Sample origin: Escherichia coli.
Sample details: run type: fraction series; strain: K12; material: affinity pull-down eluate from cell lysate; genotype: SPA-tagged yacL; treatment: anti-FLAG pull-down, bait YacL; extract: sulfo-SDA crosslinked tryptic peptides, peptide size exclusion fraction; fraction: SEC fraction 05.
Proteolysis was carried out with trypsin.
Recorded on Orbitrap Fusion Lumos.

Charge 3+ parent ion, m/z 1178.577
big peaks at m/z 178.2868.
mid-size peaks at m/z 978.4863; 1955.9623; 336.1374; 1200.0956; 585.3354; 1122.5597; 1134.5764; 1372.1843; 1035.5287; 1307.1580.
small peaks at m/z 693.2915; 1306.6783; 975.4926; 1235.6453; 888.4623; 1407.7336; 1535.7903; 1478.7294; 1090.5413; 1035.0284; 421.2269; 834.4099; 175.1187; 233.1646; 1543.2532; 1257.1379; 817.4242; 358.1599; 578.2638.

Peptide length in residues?
The peptide is 32 residues long.

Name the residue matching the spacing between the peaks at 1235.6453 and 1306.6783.
The residue mass of alanine (A) is 71.0371, which matches the gap of 71.0330.

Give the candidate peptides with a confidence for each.
MGFIEDVETIMAQIPEGHQTALFSATMPEAIR
Confidence: 99%

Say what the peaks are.
y(1) 175.12
y(5) 585.34
y(7) 817.42
y(8) 888.46
y(9) 975.49
y(10) 1122.56
y(11) 1235.65
y(12) 1306.68
y(13) 1407.73
y(14) 1535.79
y(18) 1955.96
y(18)++ 978.49
y(19)++ 1035.03
y(21)++ 1134.58
y(22)++ 1200.10
y(24)++ 1307.16
y(27)++ 1478.73
y(28)++ 1543.25
b(3) 336.14
b(5) 578.26
b(6) 693.29
y(20)-NH3++ 1090.54
int(IED) 358.16
y(19)++ iso1 1035.53

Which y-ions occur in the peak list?
y1, y5, y7, y8, y9, y10, y11, y12, y13, y14, y18, y19, y21, y22, y24, y27 and y28.

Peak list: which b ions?
b3, b5 and b6.

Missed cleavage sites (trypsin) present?
No.

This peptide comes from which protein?
ATP-dependent RNA helicase DeaD (deaD, Q8XA87), residues 164 to 195.